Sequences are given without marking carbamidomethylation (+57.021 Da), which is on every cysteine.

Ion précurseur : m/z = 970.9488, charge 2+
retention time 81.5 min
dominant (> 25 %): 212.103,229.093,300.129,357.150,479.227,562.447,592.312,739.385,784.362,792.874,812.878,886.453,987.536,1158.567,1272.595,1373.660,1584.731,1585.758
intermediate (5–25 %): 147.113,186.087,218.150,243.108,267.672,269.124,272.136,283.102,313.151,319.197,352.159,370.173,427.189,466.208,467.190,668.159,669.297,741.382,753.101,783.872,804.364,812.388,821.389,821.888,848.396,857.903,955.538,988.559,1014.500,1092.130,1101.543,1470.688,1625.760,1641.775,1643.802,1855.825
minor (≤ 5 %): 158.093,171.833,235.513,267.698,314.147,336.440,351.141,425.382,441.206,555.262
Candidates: {"[Carbamyl]-ANAGPNTNGSQFFICTAK": "99%"}
Modified residues: carbamylation on the N-terminus; Formula: C82H125N25O28S; Matched intensity: 78%
Explained peaks:
* 147.113 = y1
* 158.093 = int. NA-CO
* 186.087 = int. NA
* 212.103 = int. PN
* 218.150 = y2
* 229.093 = b2
* 243.108 = int. NAG
* 269.124 = int. GPN
* 272.136 = a3
* 283.102 = b3-NH3
* 300.129 = b3
* 313.151 = int. PNT
* 319.197 = y3
* 357.150 = b4
* 370.173 = int. GPNT
* 479.227 = y4
* 592.312 = y5
* 669.297 = b7
* 739.385 = y6
* 783.872 = y14-H2O++
* 784.362 = y14-NH3++
* 792.874 = y14++
* 812.388 = y15-H2O++
* 812.878 = y15-NH3++
* 821.389 = y15++
* 821.888 = y15++ 13C
* 848.396 = y16-NH3++
* 886.453 = y7
* 1014.500 = y8
* 1101.543 = y9
* 1158.567 = y10
* 1272.595 = y11
* 1373.660 = y12
* 1470.688 = y13-NH3
* 1584.731 = y14
* 1641.775 = y15

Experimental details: Material from Homo sapiens was analysed. The sample: strain: NB4; material: cells; medium: RPMI-1640; method: label-free nanoLC-MS/MS, Q Exactive, Top10 HCD. How were the ions fragmented? By HCD.